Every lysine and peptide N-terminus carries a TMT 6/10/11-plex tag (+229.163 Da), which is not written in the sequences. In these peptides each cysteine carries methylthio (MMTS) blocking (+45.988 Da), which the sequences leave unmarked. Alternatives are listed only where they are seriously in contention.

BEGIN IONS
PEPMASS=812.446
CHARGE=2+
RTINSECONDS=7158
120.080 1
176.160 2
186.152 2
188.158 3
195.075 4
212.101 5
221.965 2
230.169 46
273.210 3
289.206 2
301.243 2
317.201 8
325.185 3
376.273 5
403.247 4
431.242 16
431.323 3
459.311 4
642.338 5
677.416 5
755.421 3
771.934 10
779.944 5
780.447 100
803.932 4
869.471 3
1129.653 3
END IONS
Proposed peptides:
1. SNPNIQAFM[+15.9949]K - 0.99
Chemical formula: C66[13C]8H120N16[15N]2O20S | Calculated monoisotopic mass: 1622.8856 Da | Backbone bonds with an ion: 5 of 9 | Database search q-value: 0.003 | Residues whose order the peaks leave open: P3-N4, Q6-M9
Peaks accounted for:
y1 376.273
y5 869.471
b1 317.201
b2 431.242
b4 642.338
b5 755.421
y2-CH4SO 459.311
y4-CH4SO 677.416
y8-CH4SO 1129.653
a1 289.206
a2 403.247
precursor-CH4SO 2+ 780.447
precursor-NH3 2+ 803.932
int PNI 325.185
immonium F 120.080
intact tag 230.169

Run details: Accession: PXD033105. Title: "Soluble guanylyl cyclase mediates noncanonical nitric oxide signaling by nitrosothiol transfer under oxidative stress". Organisms in this study: Mus musculus and Rattus norvegicus. The protease here was trypsin. Spectra from Q Exactive HF.